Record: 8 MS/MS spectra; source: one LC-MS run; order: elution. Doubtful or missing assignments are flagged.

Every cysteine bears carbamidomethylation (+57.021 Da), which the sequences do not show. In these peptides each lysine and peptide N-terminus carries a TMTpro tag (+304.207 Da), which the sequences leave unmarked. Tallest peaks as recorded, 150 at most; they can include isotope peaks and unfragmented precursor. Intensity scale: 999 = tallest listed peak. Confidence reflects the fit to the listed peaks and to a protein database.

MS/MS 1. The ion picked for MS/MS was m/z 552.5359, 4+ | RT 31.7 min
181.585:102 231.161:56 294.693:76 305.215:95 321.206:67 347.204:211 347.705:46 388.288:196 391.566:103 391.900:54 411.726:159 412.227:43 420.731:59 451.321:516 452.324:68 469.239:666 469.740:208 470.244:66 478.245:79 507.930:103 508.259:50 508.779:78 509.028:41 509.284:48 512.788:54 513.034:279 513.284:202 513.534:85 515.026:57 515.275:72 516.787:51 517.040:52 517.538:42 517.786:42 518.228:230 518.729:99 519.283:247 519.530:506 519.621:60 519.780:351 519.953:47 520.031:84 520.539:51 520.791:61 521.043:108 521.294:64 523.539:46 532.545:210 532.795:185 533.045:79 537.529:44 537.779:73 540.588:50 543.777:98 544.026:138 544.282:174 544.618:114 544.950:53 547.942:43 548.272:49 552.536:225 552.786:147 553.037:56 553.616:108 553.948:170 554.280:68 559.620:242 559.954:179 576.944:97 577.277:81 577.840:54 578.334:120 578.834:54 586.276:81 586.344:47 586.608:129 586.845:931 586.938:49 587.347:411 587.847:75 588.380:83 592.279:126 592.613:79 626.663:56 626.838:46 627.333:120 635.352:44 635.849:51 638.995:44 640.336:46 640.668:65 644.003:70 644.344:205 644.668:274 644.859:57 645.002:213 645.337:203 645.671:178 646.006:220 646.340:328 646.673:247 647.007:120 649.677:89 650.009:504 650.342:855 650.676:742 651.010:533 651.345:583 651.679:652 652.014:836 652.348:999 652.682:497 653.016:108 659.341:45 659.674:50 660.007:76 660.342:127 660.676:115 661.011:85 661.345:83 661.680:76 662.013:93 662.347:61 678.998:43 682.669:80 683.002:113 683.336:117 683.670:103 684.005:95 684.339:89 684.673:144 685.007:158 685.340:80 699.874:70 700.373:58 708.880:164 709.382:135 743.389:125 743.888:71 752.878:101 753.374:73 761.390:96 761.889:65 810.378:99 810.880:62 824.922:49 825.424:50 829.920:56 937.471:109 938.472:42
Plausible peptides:
- RYS[Phospho]EDSRINNHK, 0.98
Peak assignments: 231.161 b1++, 294.693 y2++, 305.215 cleaved tag, 347.204 b3-H3PO4++, 347.705 b3-H3PO4++ M+1, 391.566 y7+++, 391.900 y7+++ M+1, 411.726 b4-H3PO4++, 412.227 b4-H3PO4++ M+1, 451.321 y1, 452.324 y1 M+1, 469.239 b5-H3PO4++, 469.740 b5-H3PO4++ M+1, 470.244 b5-H3PO4++ M+2, 518.228 b5++, 518.729 b5++ M+1, 540.588 b10+++, 552.536 p++++, 552.786 p++++ M+1, 553.037 p++++ M+2, 577.840 y7-H2O++, 578.334 y7-NH3++, 578.834 y7-NH3++ M+1, 586.276 b11+++, 586.608 b11+++ M+1, 586.845 y7++, 586.938 b11+++ M+2, 587.347 y7++ M+1, 587.847 y7++ M+2, 588.380 y2, 635.352 y8-H2O++, 635.849 y8-NH3++, 699.874 y9-H2O++, 700.373 y9-H2O++ M+1, 708.880 y9++, 709.382 y9++ M+1, 743.389 y10-H3PO4++, 743.888 y10-H3PO4++ M+1, 761.390 b10-H3PO4++, 761.889 b10-H3PO4++ M+1, 810.378 b10++, 810.880 b10++ M+1, 824.922 y11-H3PO4++, 825.424 y11-H3PO4++ M+1, 829.920 b11-H3PO4++, 937.471 b5-H3PO4, 938.472 b5-H3PO4 M+1

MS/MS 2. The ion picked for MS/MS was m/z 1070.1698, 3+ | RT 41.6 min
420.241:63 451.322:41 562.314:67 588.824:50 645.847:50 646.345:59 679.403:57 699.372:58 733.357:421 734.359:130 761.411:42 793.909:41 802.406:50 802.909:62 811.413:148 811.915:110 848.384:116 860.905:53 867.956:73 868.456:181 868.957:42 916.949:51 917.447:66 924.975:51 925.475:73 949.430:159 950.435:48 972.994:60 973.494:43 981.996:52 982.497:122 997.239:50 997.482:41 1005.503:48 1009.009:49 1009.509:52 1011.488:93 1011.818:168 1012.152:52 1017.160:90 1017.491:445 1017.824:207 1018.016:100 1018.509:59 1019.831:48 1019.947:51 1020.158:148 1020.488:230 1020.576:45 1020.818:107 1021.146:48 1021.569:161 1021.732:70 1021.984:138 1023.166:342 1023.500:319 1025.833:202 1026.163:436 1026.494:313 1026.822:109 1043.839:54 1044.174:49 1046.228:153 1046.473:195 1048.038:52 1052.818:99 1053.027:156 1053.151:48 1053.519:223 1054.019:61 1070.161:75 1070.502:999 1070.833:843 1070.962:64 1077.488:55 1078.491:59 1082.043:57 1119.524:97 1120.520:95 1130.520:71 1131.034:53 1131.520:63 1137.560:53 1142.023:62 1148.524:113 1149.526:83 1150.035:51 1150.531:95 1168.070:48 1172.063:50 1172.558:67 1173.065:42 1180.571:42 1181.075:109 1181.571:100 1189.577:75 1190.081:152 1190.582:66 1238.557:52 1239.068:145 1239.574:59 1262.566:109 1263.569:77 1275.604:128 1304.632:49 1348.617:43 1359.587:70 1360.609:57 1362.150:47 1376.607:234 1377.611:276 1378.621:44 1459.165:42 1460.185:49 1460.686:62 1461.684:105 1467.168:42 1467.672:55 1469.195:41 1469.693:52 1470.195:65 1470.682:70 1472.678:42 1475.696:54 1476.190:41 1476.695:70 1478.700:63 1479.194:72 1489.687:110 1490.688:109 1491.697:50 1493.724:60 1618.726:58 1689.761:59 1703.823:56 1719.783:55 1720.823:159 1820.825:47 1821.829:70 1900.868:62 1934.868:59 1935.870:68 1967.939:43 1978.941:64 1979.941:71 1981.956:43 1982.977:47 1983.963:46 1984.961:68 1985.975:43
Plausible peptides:
- STS[Phospho]HINLHNTTEINNAQTDTQNNTR, 0.50
- S[Phospho]TSHINLHNTTEINNAQTDTQNNTR, 0.35
- ST[Phospho]SHINLHNTTEINNAQTDTQNNTR, 0.10
Positional isomers that this scan does not fully resolve.
Peak assignments for the leading candidate: 562.314 b3-H3PO4, 588.824 b8-H3PO4++, 645.847 b9-H3PO4++, 646.345 b9-H3PO4++ M+1, 699.372 b4-H3PO4, 733.357 y6, 734.359 y6 M+1, 811.413 b12-H3PO4++, 811.915 b12-H3PO4++ M+1, 848.384 y7, 867.956 b13-H3PO4++, 916.949 b13++, 917.447 b13++ M+1, 924.975 b14-H3PO4++, 925.475 b14-H3PO4++ M+1, 949.430 y8, 950.435 y8 M+1, 981.996 b15-H3PO4++, 1021.984 b15-H2O++, 1070.161 p+++, 1077.488 y9, 1078.491 y9 M+1, 1130.520 b17++, 1137.560 b7, 1148.524 y10, 1149.526 y10 M+1, 1150.531 y10 M+2, 1172.063 b18-H2O++, 1172.558 b18-H2O++ M+1, 1173.065 b18-H2O++ M+2, 1181.075 b18++, 1181.571 b18++ M+1, 1189.577 b19-H3PO4++, 1190.081 b19-H3PO4++ M+1, 1190.582 b19-H3PO4++ M+2, 1238.557 b19++, 1239.068 b19++ M+1, 1239.574 b19++ M+2, 1262.566 y11, 1263.569 y11 M+1, 1359.587 y12-NH3, 1376.607 y12, 1377.611 y12 M+1, 1378.621 y12 M+2, 1467.168 b23++, 1467.672 b23++ M+1, 1472.678 b10-NH3, 1489.687 b10, 1490.688 b10 M+1, 1491.697 b10 M+2, 1618.726 y14, 1719.783 b12, 1820.825 y16, 1821.829 y16 M+1, 1934.868 y17, 1935.870 y17 M+1

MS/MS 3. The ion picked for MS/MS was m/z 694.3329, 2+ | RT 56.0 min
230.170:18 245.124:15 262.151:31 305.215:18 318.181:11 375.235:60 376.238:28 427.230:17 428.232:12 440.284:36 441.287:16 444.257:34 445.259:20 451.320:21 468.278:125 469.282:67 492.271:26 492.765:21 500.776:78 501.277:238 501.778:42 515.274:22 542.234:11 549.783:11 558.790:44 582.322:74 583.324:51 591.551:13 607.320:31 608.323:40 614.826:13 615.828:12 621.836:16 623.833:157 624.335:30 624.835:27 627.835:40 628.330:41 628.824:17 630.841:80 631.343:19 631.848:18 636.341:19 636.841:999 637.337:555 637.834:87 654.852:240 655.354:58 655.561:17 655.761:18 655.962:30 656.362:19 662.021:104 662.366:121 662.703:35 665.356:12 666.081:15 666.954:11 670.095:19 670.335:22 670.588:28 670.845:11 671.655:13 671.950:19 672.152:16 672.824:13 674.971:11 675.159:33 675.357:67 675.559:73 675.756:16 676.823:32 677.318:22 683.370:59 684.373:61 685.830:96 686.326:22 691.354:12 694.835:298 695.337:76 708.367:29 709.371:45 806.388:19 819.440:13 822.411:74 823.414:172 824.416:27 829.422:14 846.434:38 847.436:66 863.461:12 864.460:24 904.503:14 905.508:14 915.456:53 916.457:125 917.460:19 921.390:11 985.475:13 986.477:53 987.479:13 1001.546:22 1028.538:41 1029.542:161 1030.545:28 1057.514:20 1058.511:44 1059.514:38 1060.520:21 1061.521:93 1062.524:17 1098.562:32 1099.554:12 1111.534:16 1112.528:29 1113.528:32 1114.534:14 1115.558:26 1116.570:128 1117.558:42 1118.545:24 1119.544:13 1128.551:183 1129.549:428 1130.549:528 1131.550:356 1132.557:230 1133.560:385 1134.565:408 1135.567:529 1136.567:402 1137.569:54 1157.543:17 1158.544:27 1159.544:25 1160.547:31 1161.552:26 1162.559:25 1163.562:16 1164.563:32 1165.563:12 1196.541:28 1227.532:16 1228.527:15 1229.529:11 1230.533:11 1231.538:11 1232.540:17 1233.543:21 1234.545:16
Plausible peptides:
- YNTYS[Phospho]ISR, 0.90
Peak assignments: 245.124 y2-NH3, 262.151 y2, 305.215 cleaved tag, 375.235 y3, 376.238 y3 M+1, 440.284 a1, 441.287 a1 M+1, 444.257 y4-H3PO4, 445.259 y4-H3PO4 M+1, 468.278 b1, 469.282 b1 M+1, 542.234 y4, 582.322 b2, 583.324 b2 M+1, 607.320 y5-H3PO4, 665.356 b3-H2O, 683.370 b3, 708.367 y6-H3PO4, 822.411 y7-H3PO4, 846.434 b4, 915.456 b5-H3PO4, 1028.538 b6-H3PO4

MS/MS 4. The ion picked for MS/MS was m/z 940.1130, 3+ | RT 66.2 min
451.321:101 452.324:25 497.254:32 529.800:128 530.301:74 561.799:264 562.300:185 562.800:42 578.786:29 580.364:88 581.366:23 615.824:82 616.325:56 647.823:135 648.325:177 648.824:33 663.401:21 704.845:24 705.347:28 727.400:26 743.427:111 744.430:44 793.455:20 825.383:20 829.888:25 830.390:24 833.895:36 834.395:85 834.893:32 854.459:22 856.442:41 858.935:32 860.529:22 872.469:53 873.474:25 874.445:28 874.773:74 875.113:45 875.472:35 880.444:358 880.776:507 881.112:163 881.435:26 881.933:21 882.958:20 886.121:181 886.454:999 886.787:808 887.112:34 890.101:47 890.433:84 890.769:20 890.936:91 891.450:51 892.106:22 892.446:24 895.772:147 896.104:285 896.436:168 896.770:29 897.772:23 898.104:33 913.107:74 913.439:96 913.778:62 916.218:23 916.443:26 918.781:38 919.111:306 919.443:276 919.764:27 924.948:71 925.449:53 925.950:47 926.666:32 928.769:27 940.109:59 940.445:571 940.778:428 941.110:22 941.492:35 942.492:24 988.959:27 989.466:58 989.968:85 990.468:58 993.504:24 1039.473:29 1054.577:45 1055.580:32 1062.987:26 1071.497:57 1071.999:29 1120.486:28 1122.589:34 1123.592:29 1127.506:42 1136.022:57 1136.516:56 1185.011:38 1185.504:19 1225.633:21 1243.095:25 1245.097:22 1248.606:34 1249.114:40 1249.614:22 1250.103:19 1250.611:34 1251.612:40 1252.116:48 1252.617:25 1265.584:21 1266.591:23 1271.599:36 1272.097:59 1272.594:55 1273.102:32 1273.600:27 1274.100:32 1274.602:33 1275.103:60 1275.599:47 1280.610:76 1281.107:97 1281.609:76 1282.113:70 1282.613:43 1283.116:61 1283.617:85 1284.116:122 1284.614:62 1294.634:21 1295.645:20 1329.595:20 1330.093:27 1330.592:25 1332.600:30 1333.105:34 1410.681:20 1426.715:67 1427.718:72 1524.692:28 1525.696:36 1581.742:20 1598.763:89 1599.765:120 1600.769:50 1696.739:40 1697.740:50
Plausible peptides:
- RNATLM[Oxidation]DGDNSGNLS[Phospho]EYEK, 0.99
Peak assignments: 451.321 y1, 452.324 y1 M+1, 561.799 b7++, 562.300 b7++ M+1, 562.800 b7++ M+2, 580.364 y2, 581.366 y2 M+1, 647.823 b9++, 648.325 b9++ M+1, 648.824 b9++ M+2, 704.845 b10++, 705.347 b10++ M+1, 743.427 y3, 744.430 y3 M+1, 825.383 b13-NH3++, 833.895 b13++, 854.459 y4-H2O, 860.529 b5, 872.469 y4, 873.474 y4 M+1, 881.435 b14-H2O++, 881.933 b14-H2O++ M+1, 890.433 b14++, 890.936 b14++ M+1, 918.781 p-CH4SO+++, 924.948 b15-H3PO4++, 925.449 b15-H3PO4++ M+1, 925.950 b15-H3PO4++ M+2, 940.109 p+++, 989.466 b16-H3PO4++, 989.968 b16-H3PO4++ M+1, 990.468 b16-H3PO4++ M+2, 1039.473 y5, 1054.577 y6-H3PO4, 1055.580 y6-H3PO4 M+1, 1122.589 b7, 1123.592 b7 M+1, 1225.633 y8-H3PO4, 1266.591 y7, 1294.634 b9, 1295.645 b9 M+1, 1426.715 y10-H3PO4, 1427.718 y10-H3PO4 M+1, 1524.692 y10, 1525.696 y10 M+1, 1598.763 y12-H3PO4, 1599.765 y12-H3PO4 M+1, 1600.769 y12-H3PO4 M+2, 1696.739 y12, 1697.740 y12 M+1

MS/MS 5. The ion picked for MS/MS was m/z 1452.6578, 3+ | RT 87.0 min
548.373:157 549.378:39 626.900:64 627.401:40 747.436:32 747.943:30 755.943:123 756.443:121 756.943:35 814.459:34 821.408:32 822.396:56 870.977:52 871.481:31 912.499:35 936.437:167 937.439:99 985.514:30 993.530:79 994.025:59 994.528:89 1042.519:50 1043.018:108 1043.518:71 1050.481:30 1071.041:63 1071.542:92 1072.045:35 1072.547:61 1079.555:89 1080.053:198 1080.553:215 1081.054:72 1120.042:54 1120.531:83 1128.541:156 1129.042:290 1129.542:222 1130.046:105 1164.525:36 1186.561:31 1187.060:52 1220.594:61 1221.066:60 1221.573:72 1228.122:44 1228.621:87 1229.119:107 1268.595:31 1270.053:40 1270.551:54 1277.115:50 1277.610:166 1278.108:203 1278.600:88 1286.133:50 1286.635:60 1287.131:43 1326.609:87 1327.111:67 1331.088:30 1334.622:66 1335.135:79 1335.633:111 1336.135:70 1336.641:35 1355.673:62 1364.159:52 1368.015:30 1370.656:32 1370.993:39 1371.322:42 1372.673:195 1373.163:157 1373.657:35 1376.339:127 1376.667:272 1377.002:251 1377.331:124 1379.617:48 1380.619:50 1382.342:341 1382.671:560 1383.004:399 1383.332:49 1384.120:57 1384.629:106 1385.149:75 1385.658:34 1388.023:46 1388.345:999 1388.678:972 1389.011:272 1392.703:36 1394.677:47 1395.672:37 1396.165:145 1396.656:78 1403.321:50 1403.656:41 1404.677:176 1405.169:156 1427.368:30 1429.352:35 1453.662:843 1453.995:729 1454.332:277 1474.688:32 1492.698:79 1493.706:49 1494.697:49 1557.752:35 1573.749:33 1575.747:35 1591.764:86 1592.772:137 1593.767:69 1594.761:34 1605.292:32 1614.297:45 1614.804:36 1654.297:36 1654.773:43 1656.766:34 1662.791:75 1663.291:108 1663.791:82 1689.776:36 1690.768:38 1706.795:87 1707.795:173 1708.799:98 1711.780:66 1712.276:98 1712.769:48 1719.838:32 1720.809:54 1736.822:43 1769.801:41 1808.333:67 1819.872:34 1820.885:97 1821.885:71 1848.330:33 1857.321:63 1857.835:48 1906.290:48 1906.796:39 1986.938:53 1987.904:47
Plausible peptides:
- NSSNNNNNNTIVDIS[Phospho]DGDYT[Phospho]NDEEGTNKPK, 0.85
Peak assignments: 548.373 y2, 549.378 y2 M+1, 626.900 y6++, 627.401 y6++ M+1, 747.436 y8-NH3++, 747.943 y8-NH3++ M+1, 755.943 y8++, 756.443 y8++ M+1, 756.943 y8++ M+2, 821.408 b5, 993.530 y12-H3PO4++, 994.025 y12-H3PO4++ M+1, 994.528 y12-H3PO4++ M+2, 1042.519 y12++, 1043.018 y12++ M+1, 1043.518 y12++ M+2, 1079.555 y14-H3PO4++, 1080.053 y14-H3PO4++ M+1, 1080.553 y14-H3PO4++ M+2, 1081.054 y14-H3PO4++ M+3, 1128.541 y14++, 1129.042 y14++ M+1, 1129.542 y14++ M+2, 1130.046 y14++ M+3, 1277.115 y17-H3PO4++, 1334.622 y18-H3PO4++, 1335.135 y18-H3PO4++ M+1, 1335.633 y18-H3PO4++ M+2, 1336.135 y18-H3PO4++ M+3, 1474.688 b11-NH3, 1573.749 b12-NH3

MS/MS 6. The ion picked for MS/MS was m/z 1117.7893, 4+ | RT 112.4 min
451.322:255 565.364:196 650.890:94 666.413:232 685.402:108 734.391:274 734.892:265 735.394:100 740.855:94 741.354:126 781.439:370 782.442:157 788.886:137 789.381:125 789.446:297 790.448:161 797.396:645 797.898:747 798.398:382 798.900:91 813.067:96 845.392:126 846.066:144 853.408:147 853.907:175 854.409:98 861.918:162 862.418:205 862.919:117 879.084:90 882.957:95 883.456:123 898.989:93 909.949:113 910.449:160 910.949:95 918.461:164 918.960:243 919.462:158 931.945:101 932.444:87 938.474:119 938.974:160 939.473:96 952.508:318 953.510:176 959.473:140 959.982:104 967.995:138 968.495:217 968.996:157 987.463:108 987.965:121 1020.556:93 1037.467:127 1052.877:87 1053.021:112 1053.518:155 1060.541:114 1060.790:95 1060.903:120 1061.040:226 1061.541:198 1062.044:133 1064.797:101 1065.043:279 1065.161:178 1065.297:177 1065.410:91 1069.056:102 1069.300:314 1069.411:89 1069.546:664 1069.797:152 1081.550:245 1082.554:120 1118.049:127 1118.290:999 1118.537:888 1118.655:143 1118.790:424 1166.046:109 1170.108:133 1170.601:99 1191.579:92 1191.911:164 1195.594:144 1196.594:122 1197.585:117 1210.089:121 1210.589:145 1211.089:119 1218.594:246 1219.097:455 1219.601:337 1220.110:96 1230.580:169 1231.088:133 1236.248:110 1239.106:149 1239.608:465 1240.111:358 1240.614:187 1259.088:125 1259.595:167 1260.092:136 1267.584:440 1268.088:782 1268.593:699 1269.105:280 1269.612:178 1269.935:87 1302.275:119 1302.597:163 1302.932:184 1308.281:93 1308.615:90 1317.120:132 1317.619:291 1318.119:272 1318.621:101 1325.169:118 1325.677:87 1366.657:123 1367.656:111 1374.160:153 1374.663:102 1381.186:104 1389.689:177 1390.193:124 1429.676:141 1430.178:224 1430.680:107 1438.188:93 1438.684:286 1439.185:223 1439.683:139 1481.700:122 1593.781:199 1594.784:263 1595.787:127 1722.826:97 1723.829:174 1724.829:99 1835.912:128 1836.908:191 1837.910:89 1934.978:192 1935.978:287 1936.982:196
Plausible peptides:
- EQGGLYENGNNIEIVGEENIES[Phospho]DIS[Phospho]SKDTNK, 0.85
- EQGGLYENGNNIEIVGEENIES[Phospho]DISS[Phospho]KDTNK, 0.15
Positional isomers that this scan does not fully resolve.
Peak assignments for the leading candidate: 451.322 y1, 565.364 y2, 650.890 y6++, 666.413 y3, 685.402 y7-H3PO4++, 734.391 y7++, 734.892 y7++ M+1, 735.394 y7++ M+2, 781.439 y4, 782.442 y4 M+1, 789.446 b5, 790.448 b5 M+1, 845.392 y16+++, 882.957 y10-H3PO4++, 883.456 y10-H3PO4++ M+1, 931.945 y10++, 932.444 y10++ M+1, 952.508 b6, 953.510 b6 M+1, 987.463 y11-H2O++, 987.965 y11-H2O++ M+1, 1061.040 y13-H3PO4++, 1061.541 y13-H3PO4++ M+1, 1062.044 y13-H3PO4++ M+2, 1081.550 b7, 1082.554 b7 M+1, 1166.046 y14-NH3++, 1195.594 b8, 1196.594 b8 M+1, 1218.594 y16-H3PO4++, 1219.097 y16-H3PO4++ M+1, 1219.601 y16-H3PO4++ M+2, 1220.110 y16-H3PO4++ M+3, 1267.584 y16++, 1268.088 y16++ M+1, 1268.593 y16++ M+2, 1269.105 y16++ M+3, 1317.120 y17++, 1317.619 y17++ M+1, 1318.119 y17++ M+2, 1318.621 y17++ M+3, 1366.657 b10, 1367.656 b10 M+1, 1429.676 y19-NH3++, 1430.178 y19-NH3++ M+1, 1430.680 y19-NH3++ M+2, 1438.188 y19++, 1438.684 y19++ M+1, 1439.185 y19++ M+2, 1439.683 y19++ M+3, 1593.781 b12, 1594.784 b12 M+1, 1595.787 b12 M+2, 1722.826 b13, 1723.829 b13 M+1, 1724.829 b13 M+2, 1835.912 b14, 1836.908 b14 M+1, 1837.910 b14 M+2, 1934.978 b15, 1935.978 b15 M+1, 1936.982 b15 M+2

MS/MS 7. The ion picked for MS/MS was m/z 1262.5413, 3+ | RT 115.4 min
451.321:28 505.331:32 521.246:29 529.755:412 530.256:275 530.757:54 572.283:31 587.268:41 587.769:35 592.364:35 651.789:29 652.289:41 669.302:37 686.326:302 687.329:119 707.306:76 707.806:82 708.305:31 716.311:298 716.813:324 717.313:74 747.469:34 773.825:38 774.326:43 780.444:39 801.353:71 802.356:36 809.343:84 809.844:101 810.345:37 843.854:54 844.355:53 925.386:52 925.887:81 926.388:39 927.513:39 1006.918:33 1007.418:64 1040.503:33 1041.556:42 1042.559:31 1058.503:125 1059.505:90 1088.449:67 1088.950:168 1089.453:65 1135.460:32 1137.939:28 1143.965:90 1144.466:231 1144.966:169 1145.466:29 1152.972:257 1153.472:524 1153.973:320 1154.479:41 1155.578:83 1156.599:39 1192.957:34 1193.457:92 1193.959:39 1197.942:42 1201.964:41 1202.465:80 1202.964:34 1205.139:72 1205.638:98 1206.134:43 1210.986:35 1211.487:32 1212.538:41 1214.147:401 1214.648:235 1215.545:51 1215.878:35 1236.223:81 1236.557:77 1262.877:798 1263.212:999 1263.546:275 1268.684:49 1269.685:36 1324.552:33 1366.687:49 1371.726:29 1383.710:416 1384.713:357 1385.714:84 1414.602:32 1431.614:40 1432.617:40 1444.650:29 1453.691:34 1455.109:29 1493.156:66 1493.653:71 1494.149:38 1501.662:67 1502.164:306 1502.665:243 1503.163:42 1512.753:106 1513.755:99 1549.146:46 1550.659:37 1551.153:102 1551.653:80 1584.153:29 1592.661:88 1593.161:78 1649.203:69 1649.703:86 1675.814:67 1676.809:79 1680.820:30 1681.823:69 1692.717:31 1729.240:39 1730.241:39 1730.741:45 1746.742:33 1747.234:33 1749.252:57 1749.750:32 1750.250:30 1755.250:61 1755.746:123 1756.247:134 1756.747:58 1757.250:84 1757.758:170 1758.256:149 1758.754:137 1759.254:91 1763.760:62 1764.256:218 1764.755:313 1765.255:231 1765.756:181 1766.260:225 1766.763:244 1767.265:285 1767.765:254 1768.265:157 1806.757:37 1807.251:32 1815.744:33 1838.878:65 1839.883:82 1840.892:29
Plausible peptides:
- SLSSTFNNIDEYYYS[Phospho]ADEEDTRDNSFYR, 0.99
Peak assignments: 505.331 b2, 521.246 y8-NH3++, 529.755 y8++, 530.256 y8++ M+1, 530.757 y8++ M+2, 572.283 y4, 587.268 y9++, 587.769 y9++ M+1, 592.364 b3, 651.789 y10++, 652.289 y10++ M+1, 669.302 y5-NH3, 686.326 y5, 687.329 y5 M+1, 707.306 y11-H2O++, 707.806 y11-H2O++ M+1, 708.305 y11-H2O++ M+2, 716.311 y11++, 716.813 y11++ M+1, 717.313 y11++ M+2, 773.825 y12++, 774.326 y12++ M+1, 780.444 b5, 801.353 y6, 802.356 y6 M+1, 809.343 y13++, 809.844 y13++ M+1, 810.345 y13++ M+2, 843.854 y14-H3PO4++, 844.355 y14-H3PO4++ M+1, 925.386 y15-H3PO4++, 925.887 y15-H3PO4++ M+1, 926.388 y15-H3PO4++ M+2, 927.513 b6, 1006.918 y16-H3PO4++, 1007.418 y16-H3PO4++ M+1, 1041.556 b7, 1042.559 b7 M+1, 1058.503 y8, 1059.505 y8 M+1, 1088.449 y17-H3PO4++, 1088.950 y17-H3PO4++ M+1, 1089.453 y17-H3PO4++ M+2, 1152.972 y18-H3PO4++, 1153.472 y18-H3PO4++ M+1, 1153.973 y18-H3PO4++ M+2, 1154.479 y18-H3PO4++ M+3, 1192.957 y18-H2O++, 1193.457 y18-NH3++, 1193.959 y18-NH3++ M+1, 1201.964 y18++, 1202.465 y18++ M+1, 1202.964 y18++ M+2, 1268.684 b9, 1269.685 b9 M+1, 1366.687 b10-NH3, 1383.710 b10, 1384.713 b10 M+1, 1385.714 b10 M+2, 1431.614 y11, 1432.617 y11 M+1, 1501.662 b23-H3PO4++, 1512.753 b11, 1513.755 b11 M+1, 1550.659 b23++, 1551.153 b23++ M+1, 1551.653 b23++ M+2, 1675.814 b12, 1676.809 b12 M+1, 1838.878 b13, 1839.883 b13 M+1, 1840.892 b13 M+2

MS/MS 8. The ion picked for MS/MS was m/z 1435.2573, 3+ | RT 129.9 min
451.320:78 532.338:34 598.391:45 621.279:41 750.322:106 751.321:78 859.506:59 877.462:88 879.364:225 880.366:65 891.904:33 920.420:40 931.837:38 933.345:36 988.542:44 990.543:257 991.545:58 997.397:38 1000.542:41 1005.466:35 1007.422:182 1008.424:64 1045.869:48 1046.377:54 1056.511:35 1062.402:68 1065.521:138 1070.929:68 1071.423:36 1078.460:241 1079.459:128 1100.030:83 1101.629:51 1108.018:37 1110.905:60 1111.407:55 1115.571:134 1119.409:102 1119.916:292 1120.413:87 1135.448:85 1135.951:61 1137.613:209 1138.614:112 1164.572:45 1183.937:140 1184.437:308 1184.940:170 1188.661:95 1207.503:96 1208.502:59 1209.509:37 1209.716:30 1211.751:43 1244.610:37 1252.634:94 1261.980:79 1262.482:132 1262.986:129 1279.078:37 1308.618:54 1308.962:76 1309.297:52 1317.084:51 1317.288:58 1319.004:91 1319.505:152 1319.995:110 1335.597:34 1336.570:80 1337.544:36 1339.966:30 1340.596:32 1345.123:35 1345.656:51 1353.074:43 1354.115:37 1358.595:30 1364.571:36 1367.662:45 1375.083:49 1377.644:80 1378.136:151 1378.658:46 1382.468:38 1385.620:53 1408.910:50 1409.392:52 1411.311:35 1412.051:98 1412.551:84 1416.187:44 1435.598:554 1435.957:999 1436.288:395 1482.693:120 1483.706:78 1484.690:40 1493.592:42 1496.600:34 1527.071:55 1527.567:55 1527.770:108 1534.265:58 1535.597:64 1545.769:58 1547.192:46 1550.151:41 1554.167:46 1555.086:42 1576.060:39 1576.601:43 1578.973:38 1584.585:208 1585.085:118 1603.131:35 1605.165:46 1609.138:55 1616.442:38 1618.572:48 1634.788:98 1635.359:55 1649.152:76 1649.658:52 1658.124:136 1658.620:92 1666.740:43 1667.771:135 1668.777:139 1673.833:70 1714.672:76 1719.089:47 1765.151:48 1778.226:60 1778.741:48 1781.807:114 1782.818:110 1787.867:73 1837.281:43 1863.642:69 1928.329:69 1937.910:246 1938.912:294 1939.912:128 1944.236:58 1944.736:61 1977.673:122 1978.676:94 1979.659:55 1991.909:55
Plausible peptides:
- INETDIFDDDGQNGVEFLDDES[Phospho]DEEAQEEM[Oxidation]NNAR, 0.99
Peak assignments: 532.338 b2, 621.279 y5, 750.322 y6, 751.321 y6 M+1, 877.462 b5, 879.364 y7, 880.366 y7 M+1, 990.543 b6, 991.545 b6 M+1, 1007.422 y8, 1008.424 y8 M+1, 1078.460 y9, 1079.459 y9 M+1, 1110.905 y18-NH3++, 1111.407 y18-NH3++ M+1, 1119.409 y18++, 1137.613 b7, 1138.614 b7 M+1, 1183.937 y19++, 1184.437 y19++ M+1, 1184.940 y19++ M+2, 1207.503 y10, 1208.502 y10 M+1, 1209.509 y10 M+2, 1252.634 b8, 1261.980 y21++, 1262.482 y21++ M+1, 1262.986 y21++ M+2, 1319.004 y22++, 1319.505 y22++ M+1, 1319.995 y22++ M+2, 1367.662 b9, 1482.693 b10, 1483.706 b10 M+1, 1618.572 y13, 1667.771 b12, 1668.777 b12 M+1, 1781.807 b13, 1782.818 b13 M+1, 1937.910 b15, 1938.912 b15 M+1, 1939.912 b15 M+2, 1977.673 y16, 1978.676 y16 M+1

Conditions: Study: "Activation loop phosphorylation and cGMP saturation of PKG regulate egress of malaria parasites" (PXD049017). Taxonomy: Plasmodium falciparum 3D7. Sample details: strain: 3D7; material: schizonts; treatment: compound 2 for 2 h then washout for 15 min; extract: phosphopeptides (SMOAC TiO2 and Fe-NTA), high pH reversed-phase fraction; tmt mix: PKG-GFP control, pkg T695A and pkg T695E lines (rapamycin treated), 3 biological x 2 technical replicates; fraction: 4. Proteins were cut into peptides with trypsin. The peptide ions were fragmented by CID; the mass spectrometer was Orbitrap Eclipse.